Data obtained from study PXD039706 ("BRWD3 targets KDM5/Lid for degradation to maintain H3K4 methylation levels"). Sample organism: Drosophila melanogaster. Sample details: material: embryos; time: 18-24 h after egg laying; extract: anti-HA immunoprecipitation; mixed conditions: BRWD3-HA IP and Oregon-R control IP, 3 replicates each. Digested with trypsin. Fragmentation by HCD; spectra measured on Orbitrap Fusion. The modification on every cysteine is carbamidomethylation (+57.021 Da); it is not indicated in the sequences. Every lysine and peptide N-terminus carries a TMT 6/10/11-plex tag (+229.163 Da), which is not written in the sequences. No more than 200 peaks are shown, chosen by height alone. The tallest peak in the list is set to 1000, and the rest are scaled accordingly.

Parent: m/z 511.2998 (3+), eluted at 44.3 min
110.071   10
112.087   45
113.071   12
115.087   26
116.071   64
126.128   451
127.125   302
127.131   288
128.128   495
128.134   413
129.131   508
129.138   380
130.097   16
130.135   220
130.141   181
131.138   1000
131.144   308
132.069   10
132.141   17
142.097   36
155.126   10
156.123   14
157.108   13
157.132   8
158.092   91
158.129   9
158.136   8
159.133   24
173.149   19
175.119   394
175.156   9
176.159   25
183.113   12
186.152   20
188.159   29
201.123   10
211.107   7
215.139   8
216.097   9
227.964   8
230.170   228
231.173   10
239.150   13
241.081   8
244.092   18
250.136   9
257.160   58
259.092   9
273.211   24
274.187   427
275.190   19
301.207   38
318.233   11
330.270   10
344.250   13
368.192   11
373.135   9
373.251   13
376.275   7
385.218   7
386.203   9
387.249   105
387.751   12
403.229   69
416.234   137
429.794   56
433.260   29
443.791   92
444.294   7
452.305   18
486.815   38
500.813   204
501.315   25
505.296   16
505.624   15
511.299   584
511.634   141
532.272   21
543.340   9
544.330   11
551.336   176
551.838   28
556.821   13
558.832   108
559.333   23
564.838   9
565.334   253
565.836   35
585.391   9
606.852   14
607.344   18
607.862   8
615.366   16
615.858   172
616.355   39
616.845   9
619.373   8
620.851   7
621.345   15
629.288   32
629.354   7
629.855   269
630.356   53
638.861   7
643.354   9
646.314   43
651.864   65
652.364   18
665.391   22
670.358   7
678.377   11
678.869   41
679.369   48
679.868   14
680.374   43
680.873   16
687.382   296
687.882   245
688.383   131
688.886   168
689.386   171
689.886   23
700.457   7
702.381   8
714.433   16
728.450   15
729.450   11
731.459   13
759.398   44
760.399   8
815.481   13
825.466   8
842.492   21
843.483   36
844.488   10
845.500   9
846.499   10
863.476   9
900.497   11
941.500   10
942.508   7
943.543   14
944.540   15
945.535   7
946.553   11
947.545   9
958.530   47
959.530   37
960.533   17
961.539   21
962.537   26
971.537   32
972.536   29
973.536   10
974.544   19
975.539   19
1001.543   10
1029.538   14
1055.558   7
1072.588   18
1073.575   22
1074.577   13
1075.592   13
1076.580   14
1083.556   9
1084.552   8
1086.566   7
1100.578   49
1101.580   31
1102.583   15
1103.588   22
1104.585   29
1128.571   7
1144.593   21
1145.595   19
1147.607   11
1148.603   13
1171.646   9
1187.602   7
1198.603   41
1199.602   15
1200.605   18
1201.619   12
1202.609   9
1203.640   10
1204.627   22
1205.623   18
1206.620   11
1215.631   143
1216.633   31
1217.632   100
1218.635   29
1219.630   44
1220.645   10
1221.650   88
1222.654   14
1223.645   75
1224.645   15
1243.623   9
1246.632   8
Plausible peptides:
1. ADKLNEEVR	near certain
Modifications: only the fixed ones; Calculated monoisotopic mass: 1530.8772 Da; Matched intensity: 67%; Backbone bonds with an ion: 8 of 8; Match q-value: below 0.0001; Order not fixed by the main ion series: none
Assignments: immonium R-NH3 = 112.087, reporter ion = 126.128, reporter ion = 127.125, reporter ion = 127.131, reporter ion = 128.128, reporter ion = 128.134, reporter ion = 129.131, reporter ion = 129.138, reporter ion = 130.135, reporter ion = 130.141, reporter ion = 131.138, reporter ion = 131.144, reporter ion isotope = 132.141, y1-H2O = 157.108, y1-NH3 = 158.092, y1 = 175.119, NE-CO internal = 216.097, cleaved tag = 230.170, cleaved tag isotope = 231.173, EE-H2O internal = 241.081, NE internal = 244.092, y2-NH3 = 257.160, EE internal = 259.092, a1 = 273.211, y2 = 274.187, y2 isotope = 275.190, b1 = 301.207, NEE internal = 373.135, y3-H2O = 385.218, y3-NH3 = 386.203, b3 2+ = 387.249, b3 2+ isotope = 387.751, y3 = 403.229, b2 = 416.234, b4 2+ = 443.791, b4 2+ isotope = 444.294, b5 2+ = 500.813, b5 2+ isotope = 501.315, precursor-H2O 3+ = 505.296, precursor-NH3 3+ = 505.624, precursor 3+ = 511.299, precursor 3+ isotope = 511.634, y4 = 532.272, b6-NH3 2+ = 556.821, y7 2+ = 558.832, y7 2+ isotope = 559.333, b6 2+ = 565.334, b6 2+ isotope = 565.836, KLN internal = 585.391, y8-H2O 2+ = 607.344, b7-H2O 2+ = 620.851, b7-NH3 2+ = 621.345, y5-NH3 = 629.288, b7 2+ = 629.855, b7 2+ isotope = 630.356, y5 = 646.314, KLNE internal = 714.433, y6 = 759.398, y6 isotope = 760.399